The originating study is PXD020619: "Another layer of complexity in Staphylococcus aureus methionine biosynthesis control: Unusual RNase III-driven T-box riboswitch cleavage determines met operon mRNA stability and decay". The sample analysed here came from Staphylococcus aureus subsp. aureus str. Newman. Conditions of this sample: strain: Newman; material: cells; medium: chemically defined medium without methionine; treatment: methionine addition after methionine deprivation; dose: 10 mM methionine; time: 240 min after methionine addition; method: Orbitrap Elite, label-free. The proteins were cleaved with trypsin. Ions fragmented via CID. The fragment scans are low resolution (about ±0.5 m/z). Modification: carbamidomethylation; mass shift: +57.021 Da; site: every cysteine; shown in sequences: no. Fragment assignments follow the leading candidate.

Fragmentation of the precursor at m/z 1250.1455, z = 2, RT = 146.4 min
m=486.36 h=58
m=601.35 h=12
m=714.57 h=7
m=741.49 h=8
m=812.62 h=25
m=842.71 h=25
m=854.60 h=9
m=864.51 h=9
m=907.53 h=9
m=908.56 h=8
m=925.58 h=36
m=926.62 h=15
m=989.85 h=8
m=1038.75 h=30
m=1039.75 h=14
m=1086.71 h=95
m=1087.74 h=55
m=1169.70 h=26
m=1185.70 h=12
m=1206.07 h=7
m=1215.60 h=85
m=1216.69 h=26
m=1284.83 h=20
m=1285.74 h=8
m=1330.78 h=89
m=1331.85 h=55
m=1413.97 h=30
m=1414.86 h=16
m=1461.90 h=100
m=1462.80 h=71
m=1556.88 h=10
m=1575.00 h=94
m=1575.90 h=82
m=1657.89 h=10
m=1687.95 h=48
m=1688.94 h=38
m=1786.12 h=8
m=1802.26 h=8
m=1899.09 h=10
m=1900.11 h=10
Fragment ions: 486.36 [y4] | 601.35 [y5] | 714.57 [y6] | 812.62 [b8] | 842.71 [y8] | 907.53 [b9-H2O] | 925.58 [b9] | 926.62 [b9 iso1] | 989.85 [y9] | 1038.75 [b10] | 1039.75 [b10 iso1] | 1086.71 [y10] | 1087.74 [y10 iso1] | 1169.70 [b11] | 1215.60 [y11] | 1216.69 [y11 iso1] | 1284.83 [b12] | 1285.74 [b12 iso1] | 1330.78 [y12] | 1331.85 [y12 iso1] | 1413.97 [b13] | 1414.86 [b13 iso1] | 1461.90 [y13] | 1462.80 [y13 iso1] | 1556.88 [y14-H2O] | 1575.00 [y14] | 1575.90 [y14 iso1] | 1657.89 [b15] | 1687.95 [y15] | 1688.94 [y15 iso1] | 1786.12 [b17] | 1899.09 [b18] | 1900.11 [b18 iso1]
Assignment: ALAAEQDIILMDEPFGALDPITR 0.99
Elemental formula: C111H179N27O36S
Calculated monoisotopic mass: 2498.2727 Da
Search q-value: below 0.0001
Protein match: Quaternary amine transport ATP-binding protein (opuCA, A0A0H3KAE1)
Organism: Staphylococcus aureus
Stretches of unproven order: A1-I8, G16-A17, P20-R23